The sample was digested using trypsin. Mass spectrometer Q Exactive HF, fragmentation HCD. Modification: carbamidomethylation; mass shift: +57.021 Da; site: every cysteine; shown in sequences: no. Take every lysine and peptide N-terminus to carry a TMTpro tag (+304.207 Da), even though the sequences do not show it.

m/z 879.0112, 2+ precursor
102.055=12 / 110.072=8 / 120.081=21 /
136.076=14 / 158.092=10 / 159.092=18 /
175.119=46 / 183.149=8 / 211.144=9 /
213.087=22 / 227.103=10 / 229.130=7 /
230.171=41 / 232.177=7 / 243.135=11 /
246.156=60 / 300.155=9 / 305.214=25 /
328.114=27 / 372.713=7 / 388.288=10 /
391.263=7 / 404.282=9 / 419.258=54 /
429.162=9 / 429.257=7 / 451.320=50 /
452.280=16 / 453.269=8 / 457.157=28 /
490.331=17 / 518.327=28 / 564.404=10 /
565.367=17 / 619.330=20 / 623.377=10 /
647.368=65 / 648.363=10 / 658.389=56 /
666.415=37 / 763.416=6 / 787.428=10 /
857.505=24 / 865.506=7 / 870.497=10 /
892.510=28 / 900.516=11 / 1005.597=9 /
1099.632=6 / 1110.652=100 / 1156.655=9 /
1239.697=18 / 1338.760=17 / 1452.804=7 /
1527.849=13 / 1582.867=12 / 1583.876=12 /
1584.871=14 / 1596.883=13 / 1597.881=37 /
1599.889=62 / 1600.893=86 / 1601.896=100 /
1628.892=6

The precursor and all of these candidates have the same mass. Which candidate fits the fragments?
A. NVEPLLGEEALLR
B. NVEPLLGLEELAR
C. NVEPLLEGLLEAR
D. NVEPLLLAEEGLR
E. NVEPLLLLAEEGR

The answer is C, NVEPLLEGLLEAR.

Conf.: almost certain
Peak annotations: y(10) at 1110.652, b(3) at 647.368, y(2) at 246.156, y(6) at 658.389, b(1) at 419.258, y(1) at 175.119, b(2) at 518.327, intact tag at 305.214, b(5) at 857.505, y(11) at 1239.697, y(12) at 1338.760, a(2) at 490.331, E immonium at 102.055, y(8) at 900.516, y(1)-NH3 at 158.092, y(7) at 787.428, PLLEGL internal at 623.377, prec-NH3++ at 870.497, b(8) at 1156.655, LEG internal at 300.155, EPLL internal at 453.269, y(2)-NH3 at 229.130, a(1) at 391.263, b(7) at 1099.632